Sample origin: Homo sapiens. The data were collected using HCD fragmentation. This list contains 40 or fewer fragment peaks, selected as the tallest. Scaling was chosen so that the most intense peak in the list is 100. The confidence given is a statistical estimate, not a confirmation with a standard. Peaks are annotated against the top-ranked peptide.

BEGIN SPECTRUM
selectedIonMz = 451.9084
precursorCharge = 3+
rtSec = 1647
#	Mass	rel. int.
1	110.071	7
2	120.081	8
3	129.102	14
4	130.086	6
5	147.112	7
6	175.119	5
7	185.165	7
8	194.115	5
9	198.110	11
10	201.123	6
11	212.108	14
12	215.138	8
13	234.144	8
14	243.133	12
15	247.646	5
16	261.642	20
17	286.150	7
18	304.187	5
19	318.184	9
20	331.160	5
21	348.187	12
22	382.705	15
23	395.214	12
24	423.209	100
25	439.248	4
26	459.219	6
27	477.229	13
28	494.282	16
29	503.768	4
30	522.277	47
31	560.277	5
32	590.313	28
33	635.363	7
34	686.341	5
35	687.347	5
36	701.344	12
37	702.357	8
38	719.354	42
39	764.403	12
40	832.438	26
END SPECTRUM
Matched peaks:
110.07	immonium H
129.10	y1-H2O
130.09	y1-NH3
147.11	y1
212.11	b3++
215.14	internal LE-CO
234.14	y2
243.13	internal LE
261.64	b4++
286.15	b2
318.18	b5++
331.16	y3-NH3
348.19	y3
382.71	b6++
395.21	a3
423.21	b3
439.25	b7++
459.22	y4-H2O
477.23	y4
494.28	a4
503.77	b8++
522.28	b4
590.31	y5
635.36	b5
701.34	y6-H2O
719.35	y6
764.40	b6
832.44	y7
Call: REHVLELENSK
Assignment confidence: very strong
Next best: none
PTMs: none
Chemical formula: C57H96N18O20
Calculated monoisotopic mass: 1352.7048 Da
Mass error: -1.1 ppm
Explained intensity: 86%
Bond coverage: 9 of 10
Source protein: A-kinase anchor protein 1, mitochondrial (AKAP1, Q92667)
Position in protein: 222-232
Measured neutral mass: 1352.703 Da
Stretches of unproven order: R1-E2